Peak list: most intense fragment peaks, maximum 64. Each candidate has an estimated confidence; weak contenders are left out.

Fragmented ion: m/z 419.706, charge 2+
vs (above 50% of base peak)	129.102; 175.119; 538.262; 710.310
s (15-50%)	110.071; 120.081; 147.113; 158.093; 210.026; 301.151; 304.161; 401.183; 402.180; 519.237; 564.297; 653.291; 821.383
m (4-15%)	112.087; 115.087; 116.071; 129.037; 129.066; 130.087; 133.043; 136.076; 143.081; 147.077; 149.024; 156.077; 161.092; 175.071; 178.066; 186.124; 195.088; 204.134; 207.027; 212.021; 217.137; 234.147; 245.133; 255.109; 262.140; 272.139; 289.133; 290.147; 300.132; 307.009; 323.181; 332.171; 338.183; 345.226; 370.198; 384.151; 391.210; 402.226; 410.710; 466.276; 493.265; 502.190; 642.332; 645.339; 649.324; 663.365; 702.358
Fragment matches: 175.12 = y1 | 710.31 = y6 | 538.26 = y4 | 158.09 = y1-NH3 | 653.29 = y5 | 301.15 = b3 | 304.16 = y2 | 112.09 = imm R-NH3 | 136.08 = imm Y | 186.12 = b2
Putative peptide: KGN[+0.9840]YAER
Conf.: 0.99
Chemical formula: C35H55N11O13; Backbone bonds with an ion: 5 of 6; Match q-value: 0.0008; Order not shown by the fragments: Y4-A5

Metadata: The biological source of the sample is Homo sapiens. Experimental condition: strain: HEK293T; material: cell lysate immunoprecipitate; genotype: overexpression of tagged ZMYND8, ubiquitin and SPOP. Digestion enzyme: trypsin. For these measurements the instrument was LTQ Orbitrap Elite. The peak lists were processed by MaxQuant, which moves fragments of known charge to their 1+ m/z.